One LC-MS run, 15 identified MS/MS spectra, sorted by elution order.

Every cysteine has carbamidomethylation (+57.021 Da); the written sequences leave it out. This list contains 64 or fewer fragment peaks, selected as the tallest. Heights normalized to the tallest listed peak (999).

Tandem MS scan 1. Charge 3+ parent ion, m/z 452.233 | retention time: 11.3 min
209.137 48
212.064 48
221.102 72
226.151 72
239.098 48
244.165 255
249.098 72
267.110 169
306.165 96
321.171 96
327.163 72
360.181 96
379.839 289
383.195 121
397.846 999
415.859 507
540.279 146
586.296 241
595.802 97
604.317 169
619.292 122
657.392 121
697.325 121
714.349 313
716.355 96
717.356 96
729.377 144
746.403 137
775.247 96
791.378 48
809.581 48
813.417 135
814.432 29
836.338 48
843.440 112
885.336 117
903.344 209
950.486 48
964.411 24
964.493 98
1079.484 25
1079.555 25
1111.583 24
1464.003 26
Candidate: FKEHVQNNNPK (99%)
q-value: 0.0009
Order not shown by the fragments: K2-E3, P10-K11
Marked peaks:
244.165 y2+
321.171 b5++
586.296 y5+
595.802 y10-NH3++
604.317 y10++
697.325 y6-NH3+
714.349 y6+
813.417 y7+
950.486 y8+

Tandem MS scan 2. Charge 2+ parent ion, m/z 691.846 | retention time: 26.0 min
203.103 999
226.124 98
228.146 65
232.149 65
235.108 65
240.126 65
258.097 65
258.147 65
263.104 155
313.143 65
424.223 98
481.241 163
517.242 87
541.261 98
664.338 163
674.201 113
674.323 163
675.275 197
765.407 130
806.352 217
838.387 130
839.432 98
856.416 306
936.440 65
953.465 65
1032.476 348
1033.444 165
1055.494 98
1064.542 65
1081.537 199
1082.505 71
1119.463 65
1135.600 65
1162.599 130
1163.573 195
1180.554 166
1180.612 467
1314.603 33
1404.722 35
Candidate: ESAQKPTNPAGVPS (90%)
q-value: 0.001
Order not shown by the fragments: E1-K5, P6-N8, A10-G11, P13-S14
Marked peaks:
203.103 y2+
481.241 int PTNPA
541.261 b11++
839.432 y9+
856.416 b8+
936.440 b9-NH3+
953.465 b9+
1081.537 b11+
1162.599 b12-H2O+
1163.573 b12-NH3+
1180.612 b12+

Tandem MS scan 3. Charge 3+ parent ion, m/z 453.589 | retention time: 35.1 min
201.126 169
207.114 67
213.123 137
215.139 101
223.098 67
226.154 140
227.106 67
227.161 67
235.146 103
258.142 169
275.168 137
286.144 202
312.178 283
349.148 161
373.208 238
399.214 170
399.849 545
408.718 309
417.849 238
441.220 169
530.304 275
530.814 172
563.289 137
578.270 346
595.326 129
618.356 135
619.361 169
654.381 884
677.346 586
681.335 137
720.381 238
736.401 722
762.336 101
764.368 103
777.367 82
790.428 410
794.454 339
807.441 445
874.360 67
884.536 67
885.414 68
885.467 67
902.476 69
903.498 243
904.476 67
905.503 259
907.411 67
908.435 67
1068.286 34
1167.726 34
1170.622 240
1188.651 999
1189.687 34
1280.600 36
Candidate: AVEGVLIVHEHR (99%)
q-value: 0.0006
Order not shown by the fragments: A1-V2, G4-V5, H11-R12
Marked peaks:
312.178 y2+
441.220 y3+
530.304 y9++
578.270 y4+
677.346 y5+
790.428 y6+
903.498 y7+
1170.622 y10-H2O+
1188.651 y10+

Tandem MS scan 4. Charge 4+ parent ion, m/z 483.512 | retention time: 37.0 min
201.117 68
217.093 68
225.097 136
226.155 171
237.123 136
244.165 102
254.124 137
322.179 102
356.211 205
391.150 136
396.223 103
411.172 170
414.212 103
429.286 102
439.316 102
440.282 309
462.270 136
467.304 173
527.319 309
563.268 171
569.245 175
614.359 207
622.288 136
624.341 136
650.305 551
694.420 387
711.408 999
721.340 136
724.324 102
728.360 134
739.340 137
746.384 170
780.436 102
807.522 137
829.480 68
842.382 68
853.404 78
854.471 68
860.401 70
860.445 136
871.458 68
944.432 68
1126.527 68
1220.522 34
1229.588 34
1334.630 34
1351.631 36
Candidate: LGKPAINIYTDNDSGKPK (90%)
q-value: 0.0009
Order not shown by the fragments: L1-A5, Y9-T10, D11-S14, G15-K16, P17-K18
Marked peaks:
226.155 y2-H2O+
244.165 y2+
396.223 int PAIN
429.286 y4+
467.304 b5+
527.319 b10-H2O++
694.420 b7+
728.360 y7-NH3+
807.522 b8+
860.401 y8+
944.432 y9-NH3+
1334.630 y12-NH3+
1351.631 y12+

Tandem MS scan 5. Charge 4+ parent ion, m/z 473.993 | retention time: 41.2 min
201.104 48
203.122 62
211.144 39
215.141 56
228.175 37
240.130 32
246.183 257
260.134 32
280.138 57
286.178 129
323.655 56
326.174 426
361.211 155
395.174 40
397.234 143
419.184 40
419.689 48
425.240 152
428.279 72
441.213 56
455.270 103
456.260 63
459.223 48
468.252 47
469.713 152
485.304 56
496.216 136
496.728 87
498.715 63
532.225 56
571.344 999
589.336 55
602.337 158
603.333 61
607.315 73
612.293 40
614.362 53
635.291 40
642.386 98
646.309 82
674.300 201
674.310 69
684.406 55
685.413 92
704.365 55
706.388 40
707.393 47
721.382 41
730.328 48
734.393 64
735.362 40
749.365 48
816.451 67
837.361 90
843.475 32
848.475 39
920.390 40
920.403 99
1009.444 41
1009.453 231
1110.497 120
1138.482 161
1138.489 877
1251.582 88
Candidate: AAHEAGHYTAEIAPIDVK (99%)
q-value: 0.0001
Order not shown by the fragments: A1-H3, E4-H7, P14-I15, V17-K18
Marked peaks:
211.144 int PI
246.183 y2+
280.138 b3+
286.178 y5++
326.174 int PID
361.211 y3+
419.184 b8++
425.240 int PIDV
469.713 b9++
496.216 b10-H2O++
571.344 y5+
642.386 y6+
646.309 a7+
674.300 b7+
837.361 b8+
920.403 b9-H2O+
1009.453 b10+
1110.497 a11+
1138.489 b11+
1251.582 b12+

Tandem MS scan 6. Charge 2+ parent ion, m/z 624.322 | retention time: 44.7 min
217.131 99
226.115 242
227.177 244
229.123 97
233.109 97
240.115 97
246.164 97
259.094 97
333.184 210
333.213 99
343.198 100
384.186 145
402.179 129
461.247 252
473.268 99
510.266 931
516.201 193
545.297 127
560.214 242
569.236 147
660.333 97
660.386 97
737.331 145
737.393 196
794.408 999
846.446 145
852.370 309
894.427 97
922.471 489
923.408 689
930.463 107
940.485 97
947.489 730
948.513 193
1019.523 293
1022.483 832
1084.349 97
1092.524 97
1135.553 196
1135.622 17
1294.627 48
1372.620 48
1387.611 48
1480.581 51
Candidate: LDPQGLYGAASR (99%)
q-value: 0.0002
Order not shown by the fragments: L1-D2, L6-Y7, G8-A9, A10-R12
Marked peaks:
333.184 y3+
461.247 y5+
510.266 y10++
737.393 y7+
794.408 y8+
922.471 y9+
1019.523 y10+

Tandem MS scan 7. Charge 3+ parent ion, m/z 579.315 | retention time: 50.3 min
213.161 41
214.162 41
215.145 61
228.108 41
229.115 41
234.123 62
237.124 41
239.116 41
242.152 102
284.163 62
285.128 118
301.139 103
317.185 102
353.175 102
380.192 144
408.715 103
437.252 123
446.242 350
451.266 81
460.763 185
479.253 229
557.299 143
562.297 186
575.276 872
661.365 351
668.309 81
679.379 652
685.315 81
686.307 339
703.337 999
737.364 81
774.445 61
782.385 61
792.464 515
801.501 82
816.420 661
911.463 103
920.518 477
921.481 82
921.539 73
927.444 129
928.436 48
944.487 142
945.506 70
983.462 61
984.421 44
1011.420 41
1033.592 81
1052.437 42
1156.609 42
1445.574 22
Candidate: LEHVTVIQLQEEAAR (99%)
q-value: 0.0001
Order not shown by the fragments: L1-H3, E12-R15
Marked peaks:
213.161 int VI
242.152 int IQ
380.192 b3+
408.715 y7++
437.252 int HVTV
446.242 y4+
451.266 a4+
460.763 b8++
479.253 b4+
562.297 b5-H2O+
575.276 y5+
661.365 b6-H2O+
679.379 b6+
685.315 y6-H2O+
686.307 y6-NH3+
703.337 y6+
774.445 b7-H2O+
792.464 b7+
816.420 y7+
920.518 b8+
927.444 y8-NH3+
944.487 y8+
1033.592 b9+
1156.609 y10+

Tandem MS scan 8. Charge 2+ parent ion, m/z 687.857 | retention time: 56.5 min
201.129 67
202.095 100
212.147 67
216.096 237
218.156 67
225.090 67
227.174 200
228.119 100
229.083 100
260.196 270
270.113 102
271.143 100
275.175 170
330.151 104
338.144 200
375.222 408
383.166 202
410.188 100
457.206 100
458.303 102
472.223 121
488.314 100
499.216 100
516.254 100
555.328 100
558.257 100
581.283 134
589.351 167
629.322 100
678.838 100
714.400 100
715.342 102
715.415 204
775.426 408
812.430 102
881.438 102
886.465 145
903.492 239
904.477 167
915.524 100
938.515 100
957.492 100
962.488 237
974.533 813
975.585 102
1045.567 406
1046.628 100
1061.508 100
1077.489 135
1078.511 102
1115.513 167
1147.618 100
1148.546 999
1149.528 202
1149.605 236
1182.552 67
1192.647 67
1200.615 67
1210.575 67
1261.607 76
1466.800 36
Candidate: GGNTAAQWTIDLK (99%)
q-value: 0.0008
Protein's organism: Oncorhynchus mykiss
Order not shown by the fragments: G1-T4, L12-K13
Marked peaks:
260.196 y2+
375.222 y3+
383.166 b5-H2O+
472.223 b6+
488.314 y4+
589.351 y5+
678.838 precursor-H2O++
775.426 y6+
886.465 y7-NH3+
903.492 y7+
957.492 y8-NH3+
974.533 y8+
1045.567 y9+
1115.513 b11+
1210.575 b12-H2O+

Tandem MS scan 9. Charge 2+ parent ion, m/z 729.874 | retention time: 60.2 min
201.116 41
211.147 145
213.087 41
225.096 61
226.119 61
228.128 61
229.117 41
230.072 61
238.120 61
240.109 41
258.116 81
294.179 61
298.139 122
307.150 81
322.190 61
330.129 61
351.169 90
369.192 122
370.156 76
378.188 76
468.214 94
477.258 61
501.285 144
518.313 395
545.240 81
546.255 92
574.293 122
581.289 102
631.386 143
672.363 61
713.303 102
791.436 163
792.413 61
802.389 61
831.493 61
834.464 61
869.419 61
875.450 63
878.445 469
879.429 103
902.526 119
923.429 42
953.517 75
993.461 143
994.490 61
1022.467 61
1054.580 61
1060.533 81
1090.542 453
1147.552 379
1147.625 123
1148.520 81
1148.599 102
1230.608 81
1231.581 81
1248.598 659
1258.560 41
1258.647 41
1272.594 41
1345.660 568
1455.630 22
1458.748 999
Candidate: LPTGPDSCIPVFR (99%)
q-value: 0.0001
Order not shown by the fragments: P5-D6, P10-V11, F12-R13
Marked peaks:
211.147 b2+
213.087 int PD
294.179 b3-H2O+
322.190 y2+
468.214 int PTGPD
501.285 y4-NH3+
518.313 y4+
574.293 y10++
581.289 b6+
631.386 y5+
791.436 y6+
878.445 y7+
923.429 b9-H2O+
1090.542 y9+
1147.552 y10+
1230.608 y11-H2O+
1231.581 y11-NH3+
1248.598 y11+
1345.660 y12+
1458.748 precursor+

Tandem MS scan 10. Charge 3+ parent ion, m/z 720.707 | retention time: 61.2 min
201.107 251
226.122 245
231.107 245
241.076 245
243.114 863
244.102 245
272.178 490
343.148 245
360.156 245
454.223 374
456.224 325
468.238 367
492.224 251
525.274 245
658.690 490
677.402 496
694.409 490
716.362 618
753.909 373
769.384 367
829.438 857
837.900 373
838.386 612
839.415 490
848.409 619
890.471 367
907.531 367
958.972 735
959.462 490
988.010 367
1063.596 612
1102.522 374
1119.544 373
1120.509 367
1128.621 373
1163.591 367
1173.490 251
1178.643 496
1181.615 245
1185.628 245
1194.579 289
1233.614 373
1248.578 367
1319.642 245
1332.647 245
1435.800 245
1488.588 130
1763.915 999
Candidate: ADPLGAEAEKDGVNVFKFPR (90%)
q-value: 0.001
Order not shown by the fragments: A1-D2, P3-L4, E9-K10, G12-V13, N14-V15, F16-F18, P19-R20
Marked peaks:
272.178 y2+
454.223 b5+
525.274 b6+
658.690 y18+++
694.409 y5+
753.909 y13++
890.471 y7-NH3+
907.531 y7+
1063.596 y9+
1178.643 y10+
1435.800 y12+
1763.915 y16+

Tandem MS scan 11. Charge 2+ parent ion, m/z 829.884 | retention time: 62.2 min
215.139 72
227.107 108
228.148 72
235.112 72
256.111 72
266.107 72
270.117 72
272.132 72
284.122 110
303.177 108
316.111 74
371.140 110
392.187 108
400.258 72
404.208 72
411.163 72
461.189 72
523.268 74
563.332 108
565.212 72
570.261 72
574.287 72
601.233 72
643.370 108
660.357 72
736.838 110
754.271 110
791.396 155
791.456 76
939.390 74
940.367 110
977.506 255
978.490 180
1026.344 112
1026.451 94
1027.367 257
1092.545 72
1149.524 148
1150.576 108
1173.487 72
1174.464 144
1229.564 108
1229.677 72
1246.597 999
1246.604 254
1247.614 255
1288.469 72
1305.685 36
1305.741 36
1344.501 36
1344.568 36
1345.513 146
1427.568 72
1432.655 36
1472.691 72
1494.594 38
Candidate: ADPEPGDWNNFLQR (99%)
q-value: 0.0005
Order not shown by the fragments: A1-D2, G6-D7, W8-N10, F11-L12, Q13-R14
Marked peaks:
284.122 b3+
303.177 y2+
563.332 y4+
660.357 y5-NH3+
736.838 y12++
977.506 y7+
1149.524 y9+
1229.564 y10-NH3+
1246.597 y10+
1472.691 y12+

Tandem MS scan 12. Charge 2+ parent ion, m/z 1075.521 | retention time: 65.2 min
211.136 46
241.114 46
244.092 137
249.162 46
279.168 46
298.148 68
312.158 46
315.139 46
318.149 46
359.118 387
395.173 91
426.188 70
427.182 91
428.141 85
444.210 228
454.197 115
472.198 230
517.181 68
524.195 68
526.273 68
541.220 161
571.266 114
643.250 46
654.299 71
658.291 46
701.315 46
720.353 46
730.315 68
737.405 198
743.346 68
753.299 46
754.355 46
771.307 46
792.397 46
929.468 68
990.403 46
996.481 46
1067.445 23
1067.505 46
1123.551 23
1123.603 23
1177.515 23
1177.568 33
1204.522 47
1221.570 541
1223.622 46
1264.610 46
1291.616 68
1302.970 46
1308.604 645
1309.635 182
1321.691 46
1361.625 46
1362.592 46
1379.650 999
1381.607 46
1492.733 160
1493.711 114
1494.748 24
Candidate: DGADLVSIASPEEEQYITGR (90%)
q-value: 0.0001
Protein's organism: Oncorhynchus mykiss
Order not shown by the fragments: D1-A3, P11-E14, Q15-R20
Marked peaks:
244.092 b3+
359.118 b4+
444.210 a5+
454.197 b5-H2O+
472.198 b5+
571.266 b6+
737.405 y6+
929.468 b10+
1221.570 y10+
1308.604 y11+
1361.625 y12-H2O+
1362.592 y12-NH3+
1379.650 y12+
1492.733 y13+

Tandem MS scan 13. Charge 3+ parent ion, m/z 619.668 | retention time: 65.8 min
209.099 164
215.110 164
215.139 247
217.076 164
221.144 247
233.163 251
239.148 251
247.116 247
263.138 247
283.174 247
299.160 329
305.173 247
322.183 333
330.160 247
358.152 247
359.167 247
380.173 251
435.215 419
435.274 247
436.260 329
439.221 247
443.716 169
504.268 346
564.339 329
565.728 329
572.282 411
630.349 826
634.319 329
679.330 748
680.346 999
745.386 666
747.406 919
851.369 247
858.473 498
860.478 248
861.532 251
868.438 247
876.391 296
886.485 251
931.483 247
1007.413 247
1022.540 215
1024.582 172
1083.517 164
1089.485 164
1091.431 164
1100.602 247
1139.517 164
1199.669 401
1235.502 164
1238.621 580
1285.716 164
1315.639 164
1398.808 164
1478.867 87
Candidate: GHYTIGKEIIDQVLDR (90%)
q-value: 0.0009
Order not shown by the fragments: G1-Y3, G6-K7, E8-I9, D11-R16
Marked peaks:
330.160 a3+
358.152 b3+
435.215 b8-NH3++
572.282 b5+
745.386 y6+
858.473 y7+
868.438 b8-H2O+
1100.602 y9+
1285.716 y11+
1398.808 y12+

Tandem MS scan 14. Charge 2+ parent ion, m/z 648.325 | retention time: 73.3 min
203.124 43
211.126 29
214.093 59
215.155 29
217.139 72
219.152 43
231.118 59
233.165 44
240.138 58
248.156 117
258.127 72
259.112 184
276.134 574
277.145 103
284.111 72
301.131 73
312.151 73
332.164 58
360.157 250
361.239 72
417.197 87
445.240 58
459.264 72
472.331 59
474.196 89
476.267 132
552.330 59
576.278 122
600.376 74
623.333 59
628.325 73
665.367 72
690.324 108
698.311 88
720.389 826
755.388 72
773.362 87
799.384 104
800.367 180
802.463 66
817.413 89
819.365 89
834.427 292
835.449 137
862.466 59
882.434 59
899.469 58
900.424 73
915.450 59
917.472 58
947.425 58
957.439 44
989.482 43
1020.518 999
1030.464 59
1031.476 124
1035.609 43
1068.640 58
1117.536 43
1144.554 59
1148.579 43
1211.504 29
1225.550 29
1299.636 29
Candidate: FQWNPFDLTK (99%)
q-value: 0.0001
Order not shown by the fragments: T9-K10
Marked peaks:
248.156 y2+
258.127 b2-H2O+
259.112 b2-NH3+
276.134 b2+
361.239 y3+
474.196 int NPFD
476.267 y4+
623.333 y5+
720.389 y6+
817.413 y7-NH3+
834.427 y7+
1020.518 y8+
1030.464 b8-H2O+
1031.476 b8-NH3+
1148.579 y9+

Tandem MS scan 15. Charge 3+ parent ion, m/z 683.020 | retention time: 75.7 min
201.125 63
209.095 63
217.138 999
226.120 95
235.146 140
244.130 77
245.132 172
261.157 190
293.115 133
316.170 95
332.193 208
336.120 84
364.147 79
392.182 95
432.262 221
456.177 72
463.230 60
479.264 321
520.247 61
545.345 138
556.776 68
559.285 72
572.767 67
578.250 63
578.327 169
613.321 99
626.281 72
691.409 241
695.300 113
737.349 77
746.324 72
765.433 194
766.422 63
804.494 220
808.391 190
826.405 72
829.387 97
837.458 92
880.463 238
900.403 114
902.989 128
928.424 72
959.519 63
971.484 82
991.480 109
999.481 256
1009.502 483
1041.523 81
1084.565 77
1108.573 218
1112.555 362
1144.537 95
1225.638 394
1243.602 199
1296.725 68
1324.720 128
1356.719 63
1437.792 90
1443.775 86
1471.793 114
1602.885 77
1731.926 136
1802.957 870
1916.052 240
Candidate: VYEYALSLVEDGYIWVK (99%)
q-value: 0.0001
Protein's organism: Oncorhynchus mykiss
Order not shown by the fragments: V1-E3, Y4-A5, L6-S7, G12-Y13, W15-K17
Marked peaks:
235.146 a2+
245.132 b2-H2O+
336.120 int DGY
392.182 b3+
432.262 y3+
456.177 int YEY
545.345 y4+
626.281 b5+
765.433 y6+
808.391 b7-H2O+
826.405 b7+
880.463 y7+
991.480 y8-H2O+
1009.502 y8+
1108.573 y9+

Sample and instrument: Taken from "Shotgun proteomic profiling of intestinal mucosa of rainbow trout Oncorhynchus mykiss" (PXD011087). The sample derives from Oncorhynchus mykiss. Recorded for this sample: material: posterior intestinal mucosa; treatment: mock exposure (sterile tryptic soya broth); time: 3 days post exposure; extract: FASP tryptic digest. Peptides were produced with trypsin as the protease. The instrument in this experiment was TripleTOF 5600.